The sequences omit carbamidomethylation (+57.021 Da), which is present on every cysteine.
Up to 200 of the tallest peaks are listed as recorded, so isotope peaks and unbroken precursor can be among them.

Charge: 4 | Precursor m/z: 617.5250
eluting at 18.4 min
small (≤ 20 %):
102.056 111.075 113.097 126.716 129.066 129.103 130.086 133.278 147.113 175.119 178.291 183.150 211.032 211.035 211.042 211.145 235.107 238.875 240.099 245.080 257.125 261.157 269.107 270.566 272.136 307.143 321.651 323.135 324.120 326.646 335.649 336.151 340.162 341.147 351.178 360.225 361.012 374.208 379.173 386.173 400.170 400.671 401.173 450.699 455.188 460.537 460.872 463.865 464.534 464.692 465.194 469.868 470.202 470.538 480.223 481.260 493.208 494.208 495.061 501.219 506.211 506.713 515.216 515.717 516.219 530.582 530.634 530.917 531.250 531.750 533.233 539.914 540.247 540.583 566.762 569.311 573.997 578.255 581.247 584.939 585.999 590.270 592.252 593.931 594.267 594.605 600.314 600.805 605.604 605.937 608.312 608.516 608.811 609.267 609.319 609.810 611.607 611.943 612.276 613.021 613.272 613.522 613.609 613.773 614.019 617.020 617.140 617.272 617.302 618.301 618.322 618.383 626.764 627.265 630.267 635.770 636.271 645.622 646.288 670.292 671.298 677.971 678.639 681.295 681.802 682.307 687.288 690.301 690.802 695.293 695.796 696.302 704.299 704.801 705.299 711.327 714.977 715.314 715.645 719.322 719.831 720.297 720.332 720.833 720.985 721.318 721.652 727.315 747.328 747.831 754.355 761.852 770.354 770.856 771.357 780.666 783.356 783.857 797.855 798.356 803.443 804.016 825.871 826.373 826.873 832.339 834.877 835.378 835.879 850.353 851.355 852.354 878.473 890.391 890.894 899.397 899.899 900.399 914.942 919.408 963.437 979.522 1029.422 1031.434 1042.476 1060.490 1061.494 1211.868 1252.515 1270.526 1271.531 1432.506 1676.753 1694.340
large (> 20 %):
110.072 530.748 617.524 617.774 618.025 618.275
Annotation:
  147.113 y1+
  307.143 y2+
  493.208 y4+
  630.267 y5+
  687.288 y6+
  850.353 y7+
  963.437 y8+
  1060.490 y9+
  530.748 y9++
  719.831 y13++
  480.223 y13+++
  770.354 y14++
  834.877 y15++
  899.397 y16++
  645.622 y17+++
  272.136 b2+
  533.233 b5+
  670.292 b6+
  335.649 b6++
  400.170 b7++
  464.692 b8++
  1029.422 b9+
  515.216 b9++
  592.252 b11++
  1270.526 b12+
  635.770 b12++
  704.299 b13++
  469.868 b13+++
  539.914 b15+++
  890.894 b16++
  919.408 b17++
  613.272 b17+++
  677.971 b19+++
  720.985 b20+++
  129.103 y1-H2O+
  130.086 y1-NH3+
  832.339 y7-H2O+
  1042.476 y9-H2O+
  590.270 y10-H2O++
  825.871 y15-H2O++
  890.391 y16-H2O++
  326.646 b6-H2O++
  506.211 b9-H2O++
  1252.515 b12-H2O+
  626.764 b12-H2O++
  695.293 b13-H2O++
  613.021 prec-H2O++++
  617.524 prec++++
  183.150 PL-CO internal
  211.145 PL internal
  374.208 PLY internal
  379.173 PGSH internal
  102.056 Imm-E
  110.072 Imm-H
  111.075 Imm-H isotope
  336.151 b6++ isotope
  400.671 b7++ isotope
  401.173 b7++ 2nd isotope
  465.194 b8++ isotope
  470.202 b13+++ isotope
  470.538 b13+++ 2nd isotope
  494.208 y4+ isotope
  506.713 b9-H2O++ isotope
  515.717 b9++ isotope
  516.219 b9++ 2nd isotope
  531.250 y9++ isotope
  531.750 y9++ 2nd isotope
  540.247 b15+++ isotope
  540.583 b15+++ 2nd isotope
  613.609 b17+++ isotope
  617.774 prec++++ isotope
  618.025 prec++++ 2nd isotope
  618.275 prec++++ 3rd isotope
  627.265 b12-H2O++ isotope
  636.271 b12++ isotope
  671.298 b6+ isotope
  695.796 b13-H2O++ isotope
  696.302 b13-H2O++ 2nd isotope
  704.801 b13++ isotope
  705.299 b13++ 2nd isotope
  720.332 y13++ isotope
  720.833 y13++ 2nd isotope
  721.318 b20+++ isotope
  721.652 b20+++ 2nd isotope
  770.856 y14++ isotope
  771.357 y14++ 2nd isotope
  826.373 y15-H2O++ isotope
  826.873 y15-H2O++ 2nd isotope
  835.378 y15++ isotope
  835.879 y15++ 2nd isotope
  851.355 y7+ isotope
  852.354 y7+ 2nd isotope
  899.899 y16++ isotope
  900.399 y16++ 2nd isotope
  1061.494 y9+ isotope
  1271.531 b12+ isotope
Suggested sequence: RDSSSHEETPGSHPLYGHGECK, secure, 99%
Calculated mass: 2466.0618 Da
Matched intensity: 78%
Residues the ladder does not order: R1-D2, P10-G11

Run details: Sample source (organism): Homo sapiens. Conditions of this sample: strain: U2OS; material: cells; method: Q Exactive HF; fraction: F1. Enzyme used for proteolysis: trypsin. Fragmentation was done with HCD.